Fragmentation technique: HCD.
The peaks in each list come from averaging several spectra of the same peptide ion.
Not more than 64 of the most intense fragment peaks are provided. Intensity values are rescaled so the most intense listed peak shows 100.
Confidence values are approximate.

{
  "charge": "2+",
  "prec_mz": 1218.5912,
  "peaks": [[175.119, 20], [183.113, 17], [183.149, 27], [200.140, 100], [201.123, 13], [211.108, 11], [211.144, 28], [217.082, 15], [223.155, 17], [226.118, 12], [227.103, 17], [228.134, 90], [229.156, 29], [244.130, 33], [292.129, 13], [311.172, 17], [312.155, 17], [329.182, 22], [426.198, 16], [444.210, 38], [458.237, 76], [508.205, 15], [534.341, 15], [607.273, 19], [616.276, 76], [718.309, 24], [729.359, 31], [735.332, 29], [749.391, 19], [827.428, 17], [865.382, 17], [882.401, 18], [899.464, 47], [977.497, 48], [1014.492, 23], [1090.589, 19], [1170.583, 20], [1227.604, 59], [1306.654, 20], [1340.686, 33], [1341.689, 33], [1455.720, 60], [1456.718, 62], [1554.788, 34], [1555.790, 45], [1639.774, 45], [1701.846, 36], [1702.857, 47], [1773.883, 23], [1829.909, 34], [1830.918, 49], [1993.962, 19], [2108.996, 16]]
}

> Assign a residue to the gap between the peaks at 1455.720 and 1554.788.
The residue mass of valine (V) is 99.068, which matches the gap of 99.068.

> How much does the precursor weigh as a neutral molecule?
A neutral mass of 2435.168 Da follows from (m/z − 1.00728) × 2.

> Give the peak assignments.
616.276 y5, 729.359 y6 +L, 899.464 y8 +GL, 1014.492 y9 +D, 1170.583 y11 +GV, 1227.604 y12 +G, 1340.686 y13 +L, 1455.720 y14 +D, 1554.788 y15 +V, 1701.846 y16 +F, 1829.909 y18 +GA, 228.134 b2 +NL, 329.182 b3 +T, 444.210 b4 +D, 607.273 b5 +Y, 735.332 b7 +GA, 882.401 b8 +F, 211.108 b2-NH3, 311.172 b3-H2O, 312.155 b3-NH3, 426.198 b4-H2O, 718.309 b7-NH3, 200.140 a2, 217.082 TD internal, 292.129 YGA internal, 1341.689 y13 13C, 1456.718 y14 13C, 1555.790 y15 13C, 1702.857 y16 13C, 1830.918 y18 13C

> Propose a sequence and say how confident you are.
NLTDYGAFVDLGGVDGLLHITDM, 99%

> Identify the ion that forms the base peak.
The ion observed at m/z 200.140 is a2. It represents the first 2 residues (NL), charge 1+, minus CO.

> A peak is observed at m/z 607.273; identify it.
m/z 607.273 is identified as b5, representing the first 5 residues (NLTDY), charge 1+.

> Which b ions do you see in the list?
b2, b3, b4, b5, b7 and b8.

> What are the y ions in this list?
y5, y6, y8, y9, y11, y12, y13, y14, y15, y16 and y18.